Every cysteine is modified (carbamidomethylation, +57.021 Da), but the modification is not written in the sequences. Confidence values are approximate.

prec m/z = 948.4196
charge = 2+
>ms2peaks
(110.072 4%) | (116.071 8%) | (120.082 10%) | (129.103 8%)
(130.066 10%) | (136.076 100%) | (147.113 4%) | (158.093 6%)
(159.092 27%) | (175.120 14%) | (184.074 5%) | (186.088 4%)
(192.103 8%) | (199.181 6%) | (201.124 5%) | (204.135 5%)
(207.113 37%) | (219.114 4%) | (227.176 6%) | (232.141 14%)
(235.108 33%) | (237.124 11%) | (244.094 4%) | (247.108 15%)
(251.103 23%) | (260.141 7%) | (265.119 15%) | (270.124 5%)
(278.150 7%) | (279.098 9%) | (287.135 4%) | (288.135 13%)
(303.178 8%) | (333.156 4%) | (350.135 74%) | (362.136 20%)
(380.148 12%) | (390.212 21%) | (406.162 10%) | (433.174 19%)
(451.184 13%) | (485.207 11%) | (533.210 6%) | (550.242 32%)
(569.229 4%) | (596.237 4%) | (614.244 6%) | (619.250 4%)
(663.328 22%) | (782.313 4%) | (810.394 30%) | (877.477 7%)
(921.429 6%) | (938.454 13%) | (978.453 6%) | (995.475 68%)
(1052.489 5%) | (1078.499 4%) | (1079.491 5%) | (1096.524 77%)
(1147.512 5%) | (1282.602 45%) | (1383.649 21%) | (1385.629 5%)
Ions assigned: immonium F = 120.082, immonium Y = 136.076, y1-NH3 = 158.093, immonium W = 159.092, y1 = 175.120, internal-GQ = 186.088, a2 = 207.113, y2 = 232.141, b2 = 235.108, internal-YT-CO = 237.124, internal-YT-H2O = 247.108, internal-DY-CO = 251.103, internal-TW-CO = 260.141, internal-YT = 265.119, internal-TW-H2O = 270.124, internal-DY = 279.098, internal-TGQ = 287.135, internal-TW = 288.135, y3 = 303.178, internal-GQF = 333.156, b3 = 350.135, internal-DYT-H2O = 362.136, internal-DYT = 380.148, y4 = 390.212, internal-ADYT = 451.184, y5-NH3 = 533.210, y5 = 550.242, b5-H2O = 596.237, b5 = 614.244, y6 = 663.328, b6-H2O = 782.313, y7 = 810.394, y8-NH3 = 921.429, y8 = 938.454, y9-NH3 = 978.453, y9 = 995.475, y10-NH3 = 1079.491, y10 = 1096.524, y11 = 1282.602, y12 = 1383.649
Top candidate: YADYTWTGQFLCSAGR
Estimated confidence: 0.99
Runners-up: none in contention
Share of listed intensity explained: 84% | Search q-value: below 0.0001 | Protein: Uncharacterized protein (NCU00995, Q7SD29) | Species: Neurospora crassa

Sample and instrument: Organism of origin: Neurospora crassa. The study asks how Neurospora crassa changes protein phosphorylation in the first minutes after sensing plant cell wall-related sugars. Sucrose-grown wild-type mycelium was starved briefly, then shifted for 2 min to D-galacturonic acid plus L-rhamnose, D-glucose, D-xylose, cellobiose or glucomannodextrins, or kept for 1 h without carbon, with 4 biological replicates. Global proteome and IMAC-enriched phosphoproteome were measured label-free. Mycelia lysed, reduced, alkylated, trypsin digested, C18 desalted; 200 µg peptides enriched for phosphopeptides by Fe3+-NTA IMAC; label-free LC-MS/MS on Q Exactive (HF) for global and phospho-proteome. Sample conditions: strain: FGSC 2489; genotype: wild type; medium: Vogel's salts, pre-grown on 2% sucrose; treatment: D-xylose; dose: 2 mM; time: 2 minute. Protein cleavage by trypsin.